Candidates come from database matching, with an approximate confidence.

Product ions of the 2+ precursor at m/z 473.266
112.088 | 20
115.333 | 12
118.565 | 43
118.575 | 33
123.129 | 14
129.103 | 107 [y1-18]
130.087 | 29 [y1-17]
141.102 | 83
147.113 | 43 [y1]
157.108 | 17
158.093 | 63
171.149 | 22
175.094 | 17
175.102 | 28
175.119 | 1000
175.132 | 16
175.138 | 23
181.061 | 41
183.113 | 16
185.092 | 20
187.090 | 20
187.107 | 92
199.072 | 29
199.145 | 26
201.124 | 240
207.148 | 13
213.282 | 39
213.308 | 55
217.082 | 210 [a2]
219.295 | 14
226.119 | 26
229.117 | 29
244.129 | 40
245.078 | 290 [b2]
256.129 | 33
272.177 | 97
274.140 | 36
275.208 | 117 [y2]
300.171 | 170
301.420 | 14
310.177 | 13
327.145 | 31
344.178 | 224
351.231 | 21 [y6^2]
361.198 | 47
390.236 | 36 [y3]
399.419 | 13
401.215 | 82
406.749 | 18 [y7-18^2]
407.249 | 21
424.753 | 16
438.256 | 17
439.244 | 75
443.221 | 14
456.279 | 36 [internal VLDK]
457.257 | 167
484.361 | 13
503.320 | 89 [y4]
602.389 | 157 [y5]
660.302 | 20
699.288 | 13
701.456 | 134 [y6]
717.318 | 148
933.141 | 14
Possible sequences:
1. DEVVLDKK: 99%
Mods: none | Formula: C41H72N10O15 | Share of listed intensity explained: 28% | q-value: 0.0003 | Protein: Major histocompatibility complex class II DAA precursor (mhc2daa, Q1MTC7) | Species: Danio rerio

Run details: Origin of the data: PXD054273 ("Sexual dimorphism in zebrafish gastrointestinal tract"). Taxonomy: Danio rerio. Conditions of this sample: material: gastrointestinal tract. Proteins were proteolysed with trypsin. Which instrument and fragmentation? Q Exactive HF and HCD.